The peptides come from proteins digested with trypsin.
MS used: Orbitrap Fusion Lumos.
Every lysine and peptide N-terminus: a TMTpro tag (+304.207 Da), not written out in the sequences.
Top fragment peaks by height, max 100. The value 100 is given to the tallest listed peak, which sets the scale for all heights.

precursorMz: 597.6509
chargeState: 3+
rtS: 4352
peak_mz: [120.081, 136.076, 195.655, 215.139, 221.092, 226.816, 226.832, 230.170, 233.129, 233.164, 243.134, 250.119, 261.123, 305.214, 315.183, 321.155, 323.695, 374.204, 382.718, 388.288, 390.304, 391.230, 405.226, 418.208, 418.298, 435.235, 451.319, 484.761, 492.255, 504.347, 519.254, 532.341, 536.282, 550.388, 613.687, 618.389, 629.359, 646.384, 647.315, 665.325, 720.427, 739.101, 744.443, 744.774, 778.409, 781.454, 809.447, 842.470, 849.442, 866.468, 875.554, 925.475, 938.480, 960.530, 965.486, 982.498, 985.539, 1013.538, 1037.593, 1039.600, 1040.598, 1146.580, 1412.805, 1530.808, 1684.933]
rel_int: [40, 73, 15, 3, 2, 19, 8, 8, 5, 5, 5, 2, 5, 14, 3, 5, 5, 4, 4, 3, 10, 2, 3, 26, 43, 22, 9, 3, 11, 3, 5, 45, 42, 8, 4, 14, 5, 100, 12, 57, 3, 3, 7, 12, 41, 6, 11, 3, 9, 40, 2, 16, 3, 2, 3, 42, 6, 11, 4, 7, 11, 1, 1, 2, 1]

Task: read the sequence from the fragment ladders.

Precursor: m/z 597.6509; charge: 3+; neutral mass: 1789.931 Da.

Here is the y series, read from the C-terminus and starting from water plus a proton (19.018):
y 435.235: +416.217 = a gap, left open
y 536.282: +101.047 = T
y 665.325: +129.043 = E
y 778.409: +113.084 = L/I
y 925.475: +147.066 = F
y 982.498: +57.023 = G
What remains between the final y ion and the whole peptide (MH+)? 808.44 = a gap, left open

b series, N-terminal end first, starting from the mass of a proton (1.007):
b1 418.298: +417.291 = L/I with the terminal +304.21
b2 532.341: +114.043 = N
b3 646.384: +114.043 = N
b4 809.447: +163.063 = Y
b5 866.468: +57.021 = G
b6 1013.538: +147.070 = F

That gives LNNYGFLET[416.217 Da]; these steps do not settle the rest. Mass does not tell L from I, so L stands for either.

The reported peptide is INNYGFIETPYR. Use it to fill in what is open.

PYR accounts for the 416.217 gap (calc. 416.217).
The peptide's calculated mass is 1789.932 Da.

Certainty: 0.99
What each peak is: y3 = 435.24, y4 = 536.28, y5 = 665.33, y6 = 778.41, y7 = 925.48, y8 = 982.50, b1 = 418.30, b2 = 532.34, b3 = 646.38, b4 = 809.45, b5 = 866.47, b6 = 1013.54, y2-NH3 = 321.16, y3-NH3 = 418.21, y4-NH3 = 519.25, y5-H2O = 647.32, b3-NH3 = 629.36, b5-NH3 = 849.44, a1 = 390.30, a2 = 504.35, a3 = 618.39, a4 = 781.45, a6 = 985.54, int. IE-CO = 215.14, int. YG = 221.09, int. PY-CO = 233.13, int. IE = 243.13, int. PY = 261.12, Imm-F = 120.08, Imm-Y = 136.08, tag ion = 305.21